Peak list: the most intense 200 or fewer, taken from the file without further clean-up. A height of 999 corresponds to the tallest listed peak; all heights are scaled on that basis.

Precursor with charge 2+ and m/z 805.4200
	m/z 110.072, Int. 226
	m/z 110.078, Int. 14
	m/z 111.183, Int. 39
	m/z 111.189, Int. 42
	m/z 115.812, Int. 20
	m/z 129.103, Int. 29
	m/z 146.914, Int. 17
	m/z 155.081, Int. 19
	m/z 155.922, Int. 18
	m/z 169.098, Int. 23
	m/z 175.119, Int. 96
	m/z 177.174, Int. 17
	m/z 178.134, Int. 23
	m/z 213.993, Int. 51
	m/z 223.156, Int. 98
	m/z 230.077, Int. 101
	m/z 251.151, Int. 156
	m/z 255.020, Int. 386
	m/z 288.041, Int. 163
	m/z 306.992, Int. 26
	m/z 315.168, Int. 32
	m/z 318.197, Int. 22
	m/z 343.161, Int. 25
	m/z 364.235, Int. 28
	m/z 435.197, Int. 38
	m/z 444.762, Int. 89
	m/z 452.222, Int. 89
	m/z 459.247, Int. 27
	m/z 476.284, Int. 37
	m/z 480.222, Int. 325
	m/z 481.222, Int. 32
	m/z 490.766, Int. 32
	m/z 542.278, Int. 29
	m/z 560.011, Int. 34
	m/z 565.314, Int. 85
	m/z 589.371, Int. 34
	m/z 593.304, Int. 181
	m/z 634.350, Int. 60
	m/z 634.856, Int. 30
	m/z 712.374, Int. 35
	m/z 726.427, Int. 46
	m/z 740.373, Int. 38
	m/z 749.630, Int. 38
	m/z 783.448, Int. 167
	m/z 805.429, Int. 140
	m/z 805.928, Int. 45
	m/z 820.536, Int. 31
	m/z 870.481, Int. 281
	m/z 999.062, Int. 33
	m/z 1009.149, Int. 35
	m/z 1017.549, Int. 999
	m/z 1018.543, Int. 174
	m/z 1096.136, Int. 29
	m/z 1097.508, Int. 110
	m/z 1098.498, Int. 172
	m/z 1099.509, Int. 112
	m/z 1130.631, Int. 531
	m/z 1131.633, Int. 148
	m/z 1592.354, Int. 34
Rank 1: DNLHLFSGHLSTLR - strong
Modified residues: none; Theoretical neutral mass: 1608.8372 Da; Explained intensity: 66%; Cleavages seen: 10 of 13; Source protein: AP-5 complex subunit zeta-1 (AP5Z1, O43299)
Fragment annotation:
1017.549  y9
1130.631  y10
480.222  b4
870.481  y8
110.072  imm. H
593.304  b5
783.448  y7
251.151  internal LH
1131.633  y10 iso1
805.429  precursor++
230.077  b2
223.156  internal LH-CO
175.119  y1
452.222  a4
634.350  y11++
726.427  y6
805.928  precursor++ iso1
740.373  b6
476.284  y4
712.374  a6
589.371  y5
315.168  a3
481.222  b4 iso1
634.856  y11++ iso1
364.235  internal LHL
343.161  b3

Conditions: The biological material was derived from Homo sapiens. Enzyme: trypsin. MS/MS fragmentation: HCD.